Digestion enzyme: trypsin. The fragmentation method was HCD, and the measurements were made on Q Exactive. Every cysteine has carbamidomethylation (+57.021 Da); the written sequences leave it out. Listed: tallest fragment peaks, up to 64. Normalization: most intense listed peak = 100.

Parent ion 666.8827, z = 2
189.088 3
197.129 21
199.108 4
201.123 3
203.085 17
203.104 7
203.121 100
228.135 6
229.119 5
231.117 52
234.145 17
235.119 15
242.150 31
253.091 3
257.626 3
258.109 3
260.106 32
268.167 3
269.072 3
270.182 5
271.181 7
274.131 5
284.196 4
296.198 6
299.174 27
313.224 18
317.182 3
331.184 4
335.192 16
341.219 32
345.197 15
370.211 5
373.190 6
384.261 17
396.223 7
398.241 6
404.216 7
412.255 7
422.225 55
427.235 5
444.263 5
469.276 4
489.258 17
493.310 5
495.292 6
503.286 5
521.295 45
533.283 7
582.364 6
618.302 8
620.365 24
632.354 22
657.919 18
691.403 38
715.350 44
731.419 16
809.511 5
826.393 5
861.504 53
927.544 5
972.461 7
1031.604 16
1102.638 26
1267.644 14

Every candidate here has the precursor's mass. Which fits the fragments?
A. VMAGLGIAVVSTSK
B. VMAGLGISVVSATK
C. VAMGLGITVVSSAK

A, sequence VMAGLGIAVVSTSK. Totals of matched b and y ions: 10 for A, 6 for B and 3 for C.

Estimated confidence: 99%
Ion assignments:
| m/z | ion |
|---|---|
| 189.09 | int. ST |
| 203.09 | int. MA |
| 203.12 | a2 |
| 228.14 | int. GLG |
| 231.12 | b2 |
| 234.15 | y2 |
| 242.15 | int. AGL |
| 260.11 | int. MAG |
| 270.18 | int. AVV |
| 284.20 | int. LGI |
| 299.17 | int. AGLG |
| 317.18 | y3-H2O |
| 335.19 | y3 |
| 341.22 | int. GLGI |
| 373.19 | int. MAGL |
| 404.22 | y4-H2O |
| 422.23 | y4 |
| 503.29 | y5-H2O |
| 521.30 | y5 |
| 620.37 | y6 |
| 691.40 | y7 |
| 861.50 | y9 |
| 1031.60 | y11 |
| 1102.64 | y12 |